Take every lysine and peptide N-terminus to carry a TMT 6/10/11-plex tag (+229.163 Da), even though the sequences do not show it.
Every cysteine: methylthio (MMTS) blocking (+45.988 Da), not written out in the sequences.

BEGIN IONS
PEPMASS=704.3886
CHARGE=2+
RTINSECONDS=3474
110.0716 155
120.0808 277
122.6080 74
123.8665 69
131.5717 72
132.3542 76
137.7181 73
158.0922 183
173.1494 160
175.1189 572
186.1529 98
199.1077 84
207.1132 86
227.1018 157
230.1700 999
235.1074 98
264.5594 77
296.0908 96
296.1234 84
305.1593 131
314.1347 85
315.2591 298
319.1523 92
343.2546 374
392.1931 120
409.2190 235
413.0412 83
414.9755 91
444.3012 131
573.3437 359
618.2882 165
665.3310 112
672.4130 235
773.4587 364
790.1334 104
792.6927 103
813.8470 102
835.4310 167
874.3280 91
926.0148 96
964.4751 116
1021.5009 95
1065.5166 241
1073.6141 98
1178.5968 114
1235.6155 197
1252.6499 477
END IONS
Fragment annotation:
ion	m/z
y1	175.1189
y3	409.2190
y7	835.4310
y8	964.4751
y9	1065.5166
b1	343.2546
b2	444.3012
b3	573.3437
b4	672.4130
b5	773.4587
y1-NH3	158.0922
y2-NH3	305.1593
y3-NH3	392.1931
y5-NH3	618.2882
a1	315.2591
internal-TP	199.1077
internal-SF-CO	207.1132
internal-PE	227.1018
internal-SF	235.1074
internal-PES-H2O	296.1234
internal-PES	314.1347
immonium F	120.0808
intact tag	230.1700
Call: ITEVTPESFR (confident)
Formula: C60[13C]4H103N14[15N]O20; Precursor mass error: +1.3 ppm; Explained intensity: 66%; Backbone bonds with an ion: 7 of 9; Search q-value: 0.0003; Protein match: Collagen alpha-1(XII) chain (COL12A1, Q28902); Taxon: Oryctolagus cuniculus; Stretches of unproven order: P6-E7, S8-F9

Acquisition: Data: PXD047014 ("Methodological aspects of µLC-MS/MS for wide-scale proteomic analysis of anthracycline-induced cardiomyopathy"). Derived from Oryctolagus cuniculus. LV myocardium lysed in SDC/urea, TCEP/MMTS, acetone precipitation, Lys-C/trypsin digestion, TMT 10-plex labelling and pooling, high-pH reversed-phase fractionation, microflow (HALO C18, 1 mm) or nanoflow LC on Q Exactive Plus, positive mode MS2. Recorded for this sample: strain: New Zealand White; material: left ventricular myocardium; tmt channels: daunorubicin-treated and saline control, 3 animals each. The proteins were cleaved with trypsin. Fragmentation = HCD.